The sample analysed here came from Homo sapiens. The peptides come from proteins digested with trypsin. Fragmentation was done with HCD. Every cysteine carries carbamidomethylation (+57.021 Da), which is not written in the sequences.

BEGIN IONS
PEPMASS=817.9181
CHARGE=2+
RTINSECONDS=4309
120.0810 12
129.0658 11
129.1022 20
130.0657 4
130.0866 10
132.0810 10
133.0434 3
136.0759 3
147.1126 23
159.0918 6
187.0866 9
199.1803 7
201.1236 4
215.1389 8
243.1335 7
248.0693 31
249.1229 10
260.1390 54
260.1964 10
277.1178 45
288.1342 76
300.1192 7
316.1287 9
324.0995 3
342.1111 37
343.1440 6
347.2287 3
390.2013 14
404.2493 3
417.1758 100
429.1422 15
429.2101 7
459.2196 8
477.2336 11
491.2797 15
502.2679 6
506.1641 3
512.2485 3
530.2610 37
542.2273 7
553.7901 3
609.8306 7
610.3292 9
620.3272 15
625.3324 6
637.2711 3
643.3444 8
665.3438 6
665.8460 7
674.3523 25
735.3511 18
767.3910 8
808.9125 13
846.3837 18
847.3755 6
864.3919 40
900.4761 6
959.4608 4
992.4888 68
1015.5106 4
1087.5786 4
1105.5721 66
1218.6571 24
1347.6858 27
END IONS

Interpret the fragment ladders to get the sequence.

For the precursor at m/z 817.9181 in charge state 2+, the neutral mass is 1633.822 Da.

y series, read from the C-terminus, beginning at water plus a proton (19.018):
y1 147.1126: +128.0948 = K
y2 260.1964: +113.0838 = L/I
y3 347.2287: +87.0323 = S
y4 404.2493: +57.0206 = G
y5 491.2797: +87.0304 = S
y6 620.3272: +129.0475 = E
y7 735.3511: +115.0239 = D
y8 864.3919: +129.0408 = E
y9 992.4888: +128.0969 = K
y10 1105.5721: +113.0833 = L/I
y11 1218.6571: +113.0850 = L/I
Subtract the last y ion from the whole peptide (MH+): 416.17 = an open gap

b series, read from the N-terminus, beginning at a proton (1.007):
b2 288.1342: +287.1269 = a gap that fits M + R, or T + W (order open)
b3 417.1758: +129.0416 = E
b4 530.2610: +113.0852 = L/I
b5 643.3444: +113.0834 = L/I
b7 900.4761: +257.1317 = a gap that fits A + W, or E + K, or R + T (order open)
b8 1015.5106: +115.0345 = D

So far the sequence reads [287.1269 Da]ELLKEDESGSLK, with masses in place of the unread parts. Any L could be I.

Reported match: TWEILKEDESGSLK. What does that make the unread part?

TW weighs 287.127, for the gap of 287.1269.
Whole peptide: calculated 1633.820 Da, measured 1633.822.

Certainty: very high
Fragment ions:
ion	m/z
b3	417.18
b2	288.13
y9	992.49
y10	1105.57
a2	260.14
y8	864.39
b4	530.26
y12²⁺	674.35
y11	1218.66
y1	147.11
y1-H2O	129.10
y7	735.35
y8-H2O	846.38
y6	620.33
y5	491.28
p-H2O²⁺	808.91
y1-NH3	130.09
y2	260.20
internal WE	316.13
y11²⁺ iso1	610.33
internal EI-CO	215.14
b5	643.34
y13²⁺	767.39
internal EI	243.13
internal WEI	429.21
y11²⁺	609.83
y12-NH3²⁺	665.85
b7	900.48
b5-H2O	625.33
a4	502.27
imm(W)	159.09
y12-H2O²⁺	665.34
b8	1015.51
internal SL	201.12
y4	404.25
b4-H2O	512.25
y3	347.23